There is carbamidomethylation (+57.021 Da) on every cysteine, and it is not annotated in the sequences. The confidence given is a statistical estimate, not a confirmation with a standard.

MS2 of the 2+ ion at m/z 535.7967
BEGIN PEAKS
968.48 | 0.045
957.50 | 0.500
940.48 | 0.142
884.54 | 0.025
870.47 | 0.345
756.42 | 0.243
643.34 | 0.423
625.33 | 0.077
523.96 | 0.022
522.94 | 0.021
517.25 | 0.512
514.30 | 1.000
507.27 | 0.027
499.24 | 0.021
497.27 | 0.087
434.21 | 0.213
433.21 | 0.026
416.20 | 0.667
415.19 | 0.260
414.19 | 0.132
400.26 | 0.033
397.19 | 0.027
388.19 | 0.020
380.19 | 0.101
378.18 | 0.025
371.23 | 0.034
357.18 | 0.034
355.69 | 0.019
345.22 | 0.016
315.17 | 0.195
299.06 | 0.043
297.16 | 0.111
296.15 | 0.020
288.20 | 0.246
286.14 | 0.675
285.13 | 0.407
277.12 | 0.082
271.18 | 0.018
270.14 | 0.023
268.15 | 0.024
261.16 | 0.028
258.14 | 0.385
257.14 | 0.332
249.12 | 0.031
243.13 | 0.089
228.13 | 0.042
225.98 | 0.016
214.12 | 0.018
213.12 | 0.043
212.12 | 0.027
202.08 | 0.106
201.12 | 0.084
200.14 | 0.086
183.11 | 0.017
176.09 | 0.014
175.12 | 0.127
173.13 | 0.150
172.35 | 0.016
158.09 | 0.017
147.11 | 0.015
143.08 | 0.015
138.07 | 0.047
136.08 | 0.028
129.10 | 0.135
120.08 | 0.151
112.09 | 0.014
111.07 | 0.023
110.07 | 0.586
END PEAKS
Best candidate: ISNLEPELR
Confidence: confident
Modified residues: none | Formula: C46H79N13O16 | Calculated mass: 1069.5768 Da | Error: +1.9 ppm | Matched intensity: 38%
Peaks accounted for: 514.30: y4, 957.50: y8, 643.34: y5, 870.47: y7, 288.20: y2, 756.42: y6, 315.17: b3, 173.13: a2, 175.12: y1, 297.16: b3-H2O, 497.27: y4-NH3, 201.12: b2, 625.33: y5-H2O, 357.18: internal NLE, 271.18: y2-NH3, 158.09: y1-NH3, 183.11: b2-H2O, 112.09: imm(R-NH3)

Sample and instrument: The sample originates from Homo sapiens. Frag. method: HCD.